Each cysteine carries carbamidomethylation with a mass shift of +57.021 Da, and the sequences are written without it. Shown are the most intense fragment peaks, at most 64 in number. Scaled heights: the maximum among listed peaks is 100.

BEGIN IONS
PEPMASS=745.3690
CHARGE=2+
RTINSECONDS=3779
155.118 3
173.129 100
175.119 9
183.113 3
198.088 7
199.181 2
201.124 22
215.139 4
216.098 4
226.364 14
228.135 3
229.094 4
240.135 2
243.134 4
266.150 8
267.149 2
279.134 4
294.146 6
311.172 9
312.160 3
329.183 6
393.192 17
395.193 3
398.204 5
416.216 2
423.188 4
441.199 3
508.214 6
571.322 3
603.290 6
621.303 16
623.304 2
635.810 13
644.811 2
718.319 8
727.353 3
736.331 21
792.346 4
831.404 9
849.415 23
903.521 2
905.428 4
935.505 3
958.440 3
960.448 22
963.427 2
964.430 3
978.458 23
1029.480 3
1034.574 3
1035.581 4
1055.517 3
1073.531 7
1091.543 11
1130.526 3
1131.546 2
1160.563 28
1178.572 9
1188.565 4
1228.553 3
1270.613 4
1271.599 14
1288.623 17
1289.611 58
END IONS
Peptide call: TVQ[Ammonia-loss]SLEIDLDSMR
Confidence: 0.75
Precursor neutral mass: 1488.723 Da
Ions assigned: 173.13 = a2, 175.12 = y1, 183.11 = b2-H2O, 201.12 = b2, 215.14 = internal LE-CO, 243.13 = internal LE, 294.15 = b3-H2O, 393.19 = y3, 441.20 = internal Q[Ammonia-loss]SLE, 508.21 = y4, 603.29 = y5-H2O, 621.30 = y5, 623.30 = b6-H2O, 718.32 = y6-H2O, 736.33 = y6, 831.40 = y7-H2O, 849.42 = y7, 960.45 = y8-H2O, 978.46 = y8, 1073.53 = y9-H2O, 1091.54 = y9, 1160.56 = y10-H2O, 1178.57 = y10, 1271.60 = y11-H2O, 1289.61 = y11

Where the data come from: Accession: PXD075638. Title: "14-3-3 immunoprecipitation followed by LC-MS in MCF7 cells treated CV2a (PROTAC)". The sample was obtained from Homo sapiens. Pan-14-3-3 antibody immunoprecipitation from 1 mg lysate on protein A/G magnetic beads, on-bead trypsin digestion, C18 desalting; nanoLC C18 50 cm, 68 min gradient, Orbitrap Exploris 480, DDA HCD positive mode. Digestion protease: trypsin. Spectra were recorded on Orbitrap Exploris 480 using HCD fragmentation.